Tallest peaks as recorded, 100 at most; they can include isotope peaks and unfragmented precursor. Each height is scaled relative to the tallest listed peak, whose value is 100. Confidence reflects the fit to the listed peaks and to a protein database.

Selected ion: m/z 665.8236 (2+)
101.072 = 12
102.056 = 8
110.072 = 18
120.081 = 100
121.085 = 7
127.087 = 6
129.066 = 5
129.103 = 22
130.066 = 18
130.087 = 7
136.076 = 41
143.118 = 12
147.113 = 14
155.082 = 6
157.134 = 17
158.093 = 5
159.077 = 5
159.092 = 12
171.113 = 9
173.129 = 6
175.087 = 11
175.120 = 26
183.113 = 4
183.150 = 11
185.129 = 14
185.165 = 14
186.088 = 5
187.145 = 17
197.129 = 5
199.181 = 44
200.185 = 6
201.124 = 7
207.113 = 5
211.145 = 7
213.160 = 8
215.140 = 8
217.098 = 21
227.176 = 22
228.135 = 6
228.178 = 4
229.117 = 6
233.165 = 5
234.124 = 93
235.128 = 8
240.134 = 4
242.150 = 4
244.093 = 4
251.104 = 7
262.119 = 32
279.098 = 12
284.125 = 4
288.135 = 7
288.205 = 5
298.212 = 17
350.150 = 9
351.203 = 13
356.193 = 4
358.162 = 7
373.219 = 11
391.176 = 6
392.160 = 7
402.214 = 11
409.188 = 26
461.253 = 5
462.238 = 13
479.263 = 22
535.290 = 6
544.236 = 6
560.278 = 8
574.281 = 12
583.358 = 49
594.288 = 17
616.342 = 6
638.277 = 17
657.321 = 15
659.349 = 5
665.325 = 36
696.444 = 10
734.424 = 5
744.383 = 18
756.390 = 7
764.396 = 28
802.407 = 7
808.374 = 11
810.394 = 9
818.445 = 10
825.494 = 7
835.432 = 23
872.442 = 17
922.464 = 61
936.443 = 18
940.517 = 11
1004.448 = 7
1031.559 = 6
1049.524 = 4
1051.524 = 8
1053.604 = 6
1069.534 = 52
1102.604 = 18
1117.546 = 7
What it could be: {"NFFSAVADQGFK": "high, 99%"}
Modified residues: none; Molecular formula: C62H87N15O18; Monoisotopic mass: 1329.6354 Da; Mass error: -2.0 ppm; Explained intensity: 40%; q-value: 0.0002; Source protein: Biotin--acetyl-CoA-carboxylase ligase, putative (Tb11.01.1820, Q383S3); Residues: 176-187; Organism: Trypanosoma brucei; Measured neutral mass: 1329.633 Da; Residues the ladder does not order: N1-F2, V6-A7, G10-F11
What each peak is:
mz,ion
147.113,y1
351.203,y3
479.263,y4
594.288,y5
764.396,y7
835.432,y8
922.464,y9
1069.534,y10
262.119,b2
409.188,b3
129.103,y1-H2O
130.087,y1-NH3
461.253,y4-H2O
462.238,y4-NH3
1051.524,y10-H2O
391.176,b3-H2O
392.160,b3-NH3
234.124,a2
242.150,internal AVA
101.072,Q immonium
120.081,F immonium
121.085,F immonium isotope
235.128,a2 isotope

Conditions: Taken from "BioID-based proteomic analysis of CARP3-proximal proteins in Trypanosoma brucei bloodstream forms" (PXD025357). The sample was prepared from Trypanosoma brucei. Sample details: material: cells; time: bloodstream form. Protease for the digest: trypsin. Instrument used: Q Exactive. Multiply charged fragments may be listed at their singly charged m/z, since the data were charge-deconvoluted.